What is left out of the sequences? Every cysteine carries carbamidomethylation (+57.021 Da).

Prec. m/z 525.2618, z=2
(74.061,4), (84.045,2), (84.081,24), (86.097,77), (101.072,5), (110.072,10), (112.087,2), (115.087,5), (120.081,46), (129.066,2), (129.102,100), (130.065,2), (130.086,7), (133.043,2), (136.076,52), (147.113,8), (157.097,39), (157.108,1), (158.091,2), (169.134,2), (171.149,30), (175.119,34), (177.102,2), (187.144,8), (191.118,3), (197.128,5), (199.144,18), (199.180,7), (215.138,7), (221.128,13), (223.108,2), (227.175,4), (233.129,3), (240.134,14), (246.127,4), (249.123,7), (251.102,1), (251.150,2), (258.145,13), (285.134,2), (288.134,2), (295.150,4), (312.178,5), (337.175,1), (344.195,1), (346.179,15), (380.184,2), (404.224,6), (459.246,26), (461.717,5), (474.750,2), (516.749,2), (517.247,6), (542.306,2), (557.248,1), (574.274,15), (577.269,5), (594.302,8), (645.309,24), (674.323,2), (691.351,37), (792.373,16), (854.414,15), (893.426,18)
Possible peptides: {"(carb)-ITFADFHR": "99%"}
Monoisotopic mass: 1048.5090 Da
Error: +0.0 ppm
Matched intensity: 60%
Bonds covered: 7 of 7
Source protein: Lysophosphatidylcholine acyltransferase 1 (LPCAT1, Q8NF37)
Position in protein: 471-478
Organism: Homo sapiens
Order not fixed by the main ion series: none
Assigned peaks: a1 = 129.102 | imm L/I = 86.097 | imm F = 120.081 | b1 = 157.097 | y1 = 175.119 | y3 = 459.246 | y5 = 645.309 | y7 = 893.426 | y6 = 792.373 | y4 = 574.274 | b2-H2O = 240.134 | int. TF-CO = 221.128 | b2 = 258.145 | imm H = 110.072 | int. TF = 249.123 | y2 = 312.178 | y2-NH3 = 295.150 | imm T = 74.061 | prec-NH3++ = 516.749 | int. FH = 285.134 | y1-NH3 = 158.091 | imm R-NH3 = 112.087 | y4-NH3 = 557.248 | y1-H2O = 157.108

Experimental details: The origin of the sample is Homo sapiens. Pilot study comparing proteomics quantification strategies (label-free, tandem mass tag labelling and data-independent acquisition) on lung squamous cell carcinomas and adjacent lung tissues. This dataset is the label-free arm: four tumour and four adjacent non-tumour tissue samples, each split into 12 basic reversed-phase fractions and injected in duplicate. The sample: material: lung tissue; clinical group: lung squamous cell carcinoma tumor; method: label-free LC-MS/MS, Q Exactive, basic reversed-phase fractionation; fraction: bRPLC fraction 10. Peptides were generated by digestion with trypsin. Fragmentation was carried out by HCD.